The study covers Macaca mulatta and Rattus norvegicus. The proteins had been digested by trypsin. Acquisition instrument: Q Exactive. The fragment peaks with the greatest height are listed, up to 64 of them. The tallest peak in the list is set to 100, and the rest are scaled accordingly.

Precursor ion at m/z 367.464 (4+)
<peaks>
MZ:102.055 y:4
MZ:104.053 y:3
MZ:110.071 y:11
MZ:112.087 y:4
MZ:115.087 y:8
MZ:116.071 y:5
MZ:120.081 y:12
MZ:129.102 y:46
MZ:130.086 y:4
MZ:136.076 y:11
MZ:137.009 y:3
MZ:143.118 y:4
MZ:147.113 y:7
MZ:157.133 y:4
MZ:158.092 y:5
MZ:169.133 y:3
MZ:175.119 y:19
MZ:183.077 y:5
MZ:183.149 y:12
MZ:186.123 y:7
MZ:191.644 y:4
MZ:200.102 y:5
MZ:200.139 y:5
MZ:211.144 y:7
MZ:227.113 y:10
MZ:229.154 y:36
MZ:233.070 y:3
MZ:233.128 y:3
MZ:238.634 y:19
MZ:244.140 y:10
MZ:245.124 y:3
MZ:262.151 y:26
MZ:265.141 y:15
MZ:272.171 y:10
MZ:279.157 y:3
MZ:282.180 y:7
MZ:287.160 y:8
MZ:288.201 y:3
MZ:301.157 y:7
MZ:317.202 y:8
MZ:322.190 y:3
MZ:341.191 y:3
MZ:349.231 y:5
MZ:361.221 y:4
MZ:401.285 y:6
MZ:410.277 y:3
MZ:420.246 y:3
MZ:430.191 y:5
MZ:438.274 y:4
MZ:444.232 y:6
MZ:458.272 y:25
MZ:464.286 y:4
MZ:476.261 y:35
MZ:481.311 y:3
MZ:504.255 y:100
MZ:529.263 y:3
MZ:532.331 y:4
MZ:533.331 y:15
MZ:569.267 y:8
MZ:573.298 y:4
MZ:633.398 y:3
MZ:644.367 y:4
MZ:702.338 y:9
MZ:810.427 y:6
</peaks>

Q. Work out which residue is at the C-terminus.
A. R, that is, arginine.

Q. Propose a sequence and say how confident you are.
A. {"AKPLAVGKEDPVSR": "99%"}

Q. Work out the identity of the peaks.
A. 262.15: y2; 458.27: y4; 175.12: y1; 244.14: y2-H2O; 702.34: y6; 282.18: b6-NH3 2+; 444.23: y8 2+; 430.19: GKED internal; 200.14: b2; 158.09: y1-NH3; 573.30: y5; 438.27: PLAVG internal; 112.09: R-NH3 immonium; 361.22: y3; 464.29: b5-NH3; 102.06: E immonium; 410.28: b4; 481.31: b5; 245.12: y2-NH3

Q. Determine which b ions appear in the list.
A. b2, b4 and b5.

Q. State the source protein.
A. G protein-regulated inducer of neurite outgrowth 1 (GPRIN1, H9FPJ5, Macaca mulatta), residues 542 to 555.

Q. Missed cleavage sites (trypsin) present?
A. 1; cleavage was missed after K8.

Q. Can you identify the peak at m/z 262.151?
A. m/z 262.151: y2, the last 2 residues (SR), charge 1+.